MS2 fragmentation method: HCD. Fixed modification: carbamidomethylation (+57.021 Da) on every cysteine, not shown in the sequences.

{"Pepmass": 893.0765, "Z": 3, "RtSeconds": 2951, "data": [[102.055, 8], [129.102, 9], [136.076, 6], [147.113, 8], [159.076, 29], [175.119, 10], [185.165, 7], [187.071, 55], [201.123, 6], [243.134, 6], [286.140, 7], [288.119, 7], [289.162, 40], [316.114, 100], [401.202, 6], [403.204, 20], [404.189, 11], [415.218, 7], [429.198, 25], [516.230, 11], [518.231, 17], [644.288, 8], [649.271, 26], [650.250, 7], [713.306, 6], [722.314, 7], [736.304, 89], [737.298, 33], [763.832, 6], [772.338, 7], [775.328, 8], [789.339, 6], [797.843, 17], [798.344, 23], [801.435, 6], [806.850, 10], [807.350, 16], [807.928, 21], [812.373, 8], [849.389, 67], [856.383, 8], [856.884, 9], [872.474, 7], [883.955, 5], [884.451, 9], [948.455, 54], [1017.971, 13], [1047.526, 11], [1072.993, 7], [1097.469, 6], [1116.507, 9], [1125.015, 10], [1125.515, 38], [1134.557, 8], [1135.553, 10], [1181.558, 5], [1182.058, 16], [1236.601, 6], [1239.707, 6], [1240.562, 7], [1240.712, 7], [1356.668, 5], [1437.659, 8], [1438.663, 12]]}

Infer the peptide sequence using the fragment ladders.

Since the precursor at m/z 893.0765 has charge 3+, its neutral mass is 2676.208 Da.

y series, read from the C-terminus, starting from water plus a proton (19.018):
y1 175.119: +156.101 = R
y2 289.162: +114.043 = N
y3 403.204: +114.042 = N
y4 518.231: +115.027 = D
y5 649.271: +131.040 = M
y6 736.304: +87.033 = S
y7 849.389: +113.085 = L/I
y8 948.455: +99.066 = V
y9 1047.526: +99.071 = V
y10 1134.557: +87.031 = S
y(n) 1437.659: +303.102 = a gap, left open
Delta (MH+ - last y): 1239.56 = a gap, left open

Beginning at a proton (1.007), read the b ions from the N-terminus:
b(n) 187.071: +186.064 = a gap that may be W, or A + D, or E + G (this step gives no order)
b(n) 316.114: +129.043 = E
b(n) 429.198: +113.084 = L/I
b(n) 516.230: +87.032 = S
b(n) 644.288: +128.058 = Q
b(n) 775.328: +131.040 = M
b(n) 1240.562: +465.234 = a gap, left open

Together the steps give <186.064>ELSQM<465.234><303.102>SVVLSMDNNR, with each open stretch written as its mass. Read L as L or I.

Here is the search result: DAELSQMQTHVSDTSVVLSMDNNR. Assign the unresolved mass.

DA weighs 186.064, for the gap of 186.064.
QTHV weighs 465.234, for the gap of 465.234.
SDT weighs 303.107, for the gap of 303.102.
Total: 2676.212 Da calculated, 2676.208 Da from the precursor.

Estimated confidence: almost certain
Peaks accounted for: 316.114 -> b(3), 736.304 -> y(6), 849.389 -> y(7), 187.071 -> b(2), 948.455 -> y(8), 289.162 -> y(2), 159.076 -> a(2), 649.271 -> y(5), 429.198 -> b(4), 403.204 -> y(3), 518.231 -> y(4), 807.350 -> b(15)-H2O 2+ isotope, 1438.663 -> y(13) isotope, 1047.526 -> y(9), 516.230 -> b(5), 175.119 -> y(1), 1125.015 -> y(20) 2+, 806.850 -> b(15)-H2O 2+, 1135.553 -> y(10) isotope, 856.884 -> b(16)-H2O 2+ isotope, 1116.507 -> y(20)-NH3 2+, 102.055 -> imm. E, 1437.659 -> y(13), 1134.557 -> y(10), 775.328 -> b(7), 856.383 -> b(16)-H2O 2+, 644.288 -> b(6), 772.338 -> b(14) 2+, 288.119 -> a(3), 1240.562 -> b(11), 1072.993 -> y(19)-NH3 2+, 713.306 -> b(13)-NH3 2+, 243.134 -> internal-EL, 401.202 -> a(4), 201.123 -> internal-LS, 1181.558 -> y(21) 2+